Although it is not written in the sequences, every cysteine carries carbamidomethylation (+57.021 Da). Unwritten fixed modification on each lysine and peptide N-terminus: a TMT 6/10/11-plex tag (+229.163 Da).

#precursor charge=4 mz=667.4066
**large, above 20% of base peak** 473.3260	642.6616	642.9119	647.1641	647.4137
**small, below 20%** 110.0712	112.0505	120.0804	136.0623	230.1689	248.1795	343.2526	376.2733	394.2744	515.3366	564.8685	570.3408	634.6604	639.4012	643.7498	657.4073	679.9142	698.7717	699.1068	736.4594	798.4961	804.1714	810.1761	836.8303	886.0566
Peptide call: ISKLEVTEIVKPS[Phospho]PK selected as M+2 [98%]
Formula: C108[13C]16H215N22[15N]4O34P
Intensity explained: 19%
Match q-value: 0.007
From protein: E3 ubiquitin-protein ligase RBBP6 (RBBP6, Q7Z6E9)
Organism: Homo sapiens
Stretches of unproven order: S2-K3, L4-E5, T7-E8, V10-S13
Peak identities: 230.1689 is cleaved tag, 343.2526 is b1+, 376.2733 is y1+, 394.2744 is b3++, 473.3260 is y2+, 515.3366 is b5++, 564.8685 is b6++, 639.4012 is y4-H3PO4+, 679.9142 is b8++, 736.4594 is b9++

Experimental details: Sample from Homo sapiens. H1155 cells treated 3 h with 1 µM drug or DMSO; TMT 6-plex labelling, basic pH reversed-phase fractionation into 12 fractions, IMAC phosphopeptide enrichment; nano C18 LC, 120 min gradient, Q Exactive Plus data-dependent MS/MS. Sample conditions: strain: NCI-H1155; material: cells; health: lung cancer cell line; dose: 1 µM; time: 3 h; extract: IMAC phosphopeptide enrichment; tmt channels: DMSO vehicle, foretinib, cabozantinib (duplicates each). Proteolysis was carried out with trypsin.